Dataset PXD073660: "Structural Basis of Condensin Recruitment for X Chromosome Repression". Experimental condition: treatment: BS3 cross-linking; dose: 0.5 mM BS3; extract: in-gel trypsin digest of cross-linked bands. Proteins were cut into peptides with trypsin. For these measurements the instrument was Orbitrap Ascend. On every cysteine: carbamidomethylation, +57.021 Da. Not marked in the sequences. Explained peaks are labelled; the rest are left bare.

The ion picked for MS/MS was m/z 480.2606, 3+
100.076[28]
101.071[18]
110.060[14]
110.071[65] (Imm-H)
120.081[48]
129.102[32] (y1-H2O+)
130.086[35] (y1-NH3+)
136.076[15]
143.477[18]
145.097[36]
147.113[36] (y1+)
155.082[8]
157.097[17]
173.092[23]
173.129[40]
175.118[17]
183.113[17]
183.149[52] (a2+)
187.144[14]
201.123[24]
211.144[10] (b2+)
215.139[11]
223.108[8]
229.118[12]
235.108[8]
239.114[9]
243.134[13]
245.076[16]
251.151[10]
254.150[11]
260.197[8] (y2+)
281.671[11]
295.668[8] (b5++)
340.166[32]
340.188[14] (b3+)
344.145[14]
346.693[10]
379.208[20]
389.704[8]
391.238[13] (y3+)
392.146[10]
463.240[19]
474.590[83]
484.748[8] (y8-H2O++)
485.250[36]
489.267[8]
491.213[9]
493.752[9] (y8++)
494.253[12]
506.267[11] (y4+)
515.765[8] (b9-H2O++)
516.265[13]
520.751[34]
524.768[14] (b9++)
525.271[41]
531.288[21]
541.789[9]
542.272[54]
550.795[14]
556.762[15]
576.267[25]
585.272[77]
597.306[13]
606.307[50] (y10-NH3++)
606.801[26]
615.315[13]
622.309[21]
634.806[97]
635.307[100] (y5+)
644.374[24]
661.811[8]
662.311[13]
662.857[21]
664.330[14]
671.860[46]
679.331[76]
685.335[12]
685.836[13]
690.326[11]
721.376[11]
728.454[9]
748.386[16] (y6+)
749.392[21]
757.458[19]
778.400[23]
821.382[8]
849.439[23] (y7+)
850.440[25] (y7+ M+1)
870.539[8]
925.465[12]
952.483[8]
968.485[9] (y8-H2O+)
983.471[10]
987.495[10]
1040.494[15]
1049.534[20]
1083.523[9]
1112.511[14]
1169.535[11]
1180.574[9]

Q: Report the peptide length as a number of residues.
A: 12 amino acid residues.

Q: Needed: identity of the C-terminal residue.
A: Lysine, symbol K.

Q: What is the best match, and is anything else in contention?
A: PLEIHTIEDMIK (0.99)